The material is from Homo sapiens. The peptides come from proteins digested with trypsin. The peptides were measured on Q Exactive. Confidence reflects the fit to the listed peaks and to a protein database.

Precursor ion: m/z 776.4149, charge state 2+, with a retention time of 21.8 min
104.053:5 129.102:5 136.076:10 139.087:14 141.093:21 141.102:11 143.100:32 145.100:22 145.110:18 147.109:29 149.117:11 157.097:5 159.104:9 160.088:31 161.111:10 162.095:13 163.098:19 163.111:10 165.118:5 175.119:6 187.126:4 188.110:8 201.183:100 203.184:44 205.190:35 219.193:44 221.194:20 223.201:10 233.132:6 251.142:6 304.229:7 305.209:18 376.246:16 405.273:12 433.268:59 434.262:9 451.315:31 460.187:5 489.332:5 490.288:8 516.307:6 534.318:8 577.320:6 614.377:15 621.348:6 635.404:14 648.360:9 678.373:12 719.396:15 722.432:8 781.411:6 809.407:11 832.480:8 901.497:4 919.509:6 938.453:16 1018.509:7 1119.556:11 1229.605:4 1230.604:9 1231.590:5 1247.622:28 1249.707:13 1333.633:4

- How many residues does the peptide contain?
  Peptide length = 8 residues.

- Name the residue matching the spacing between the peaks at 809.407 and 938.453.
  Observed 129.046, residue mass 129.043, matched to glutamate (E).

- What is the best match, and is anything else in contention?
  [iTRAQ8plex]-QTSGMEYK[iTRAQ8plex]
ID confidence: 99%

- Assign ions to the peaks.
  104.053 [imm(M)] | 136.076 [imm(Y)] | 305.209 [tag ion] | 405.273 [a1] | 433.268 [b1] | 451.315 [y1] | 516.307 [b2-H2O] | 534.318 [b2] | 614.377 [y2] | 621.348 [b3] | 678.373 [b4] | 781.411 [a5] | 809.407 [b5] | 938.453 [b6] | 1018.509 [y6] | 1119.556 [y7]

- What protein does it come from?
  Calnexin (CANX, P27824), residues 508 to 515.